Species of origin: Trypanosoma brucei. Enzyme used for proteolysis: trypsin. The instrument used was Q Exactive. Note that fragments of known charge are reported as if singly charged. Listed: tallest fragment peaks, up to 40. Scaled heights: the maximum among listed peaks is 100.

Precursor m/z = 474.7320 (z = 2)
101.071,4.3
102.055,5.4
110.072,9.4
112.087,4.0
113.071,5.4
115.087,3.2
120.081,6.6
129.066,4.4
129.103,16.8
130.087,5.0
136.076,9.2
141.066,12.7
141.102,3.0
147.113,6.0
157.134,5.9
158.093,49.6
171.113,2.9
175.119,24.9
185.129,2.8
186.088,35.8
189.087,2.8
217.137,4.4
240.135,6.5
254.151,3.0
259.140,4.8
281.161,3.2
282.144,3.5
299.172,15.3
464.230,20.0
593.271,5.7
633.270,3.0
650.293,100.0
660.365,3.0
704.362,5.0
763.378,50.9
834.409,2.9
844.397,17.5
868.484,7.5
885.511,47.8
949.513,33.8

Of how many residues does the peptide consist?
Its length is 9 residues.

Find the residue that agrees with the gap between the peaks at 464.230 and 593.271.
The observed gap, 129.041, agrees with the residue mass of glutamate (E), 129.043.

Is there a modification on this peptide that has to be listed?
No, nothing to report.

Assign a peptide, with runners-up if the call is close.
NAIGEGMTR
Chance of being right: 99%

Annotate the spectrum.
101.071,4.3 n/a
102.055,5.4 immonium E
110.072,9.4 n/a
112.087,4.0 immonium R-NH3
113.071,5.4 n/a
115.087,3.2 n/a
120.081,6.6 n/a
129.066,4.4 n/a
129.103,16.8 n/a
130.087,5.0 n/a
136.076,9.2 n/a
141.066,12.7 n/a
141.102,3.0 n/a
147.113,6.0 n/a
157.134,5.9 internal AI-CO
158.093,49.6 a2+
171.113,2.9 internal IG
175.119,24.9 y1+
185.129,2.8 internal AI
186.088,35.8 b2+
189.087,2.8 n/a
217.137,4.4 n/a
240.135,6.5 n/a
254.151,3.0 n/a
259.140,4.8 y2-NH3+
281.161,3.2 b3-H2O+
282.144,3.5 b3-NH3+
299.172,15.3 b3+
464.230,20.0 y4+
593.271,5.7 y5+
633.270,3.0 y6-NH3+
650.293,100.0 y6+
660.365,3.0 n/a
704.362,5.0 n/a
763.378,50.9 y7+
834.409,2.9 y8+
844.397,17.5 n/a
868.484,7.5 n/a
885.511,47.8 n/a
949.513,33.8 n/a

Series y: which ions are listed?
y1, y4, y5, y6, y7 and y8.

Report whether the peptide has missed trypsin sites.
None.

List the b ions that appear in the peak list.
b2 and b3.

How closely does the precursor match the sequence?
m/z (calc) = 474.7320; error = 0.0 ppm.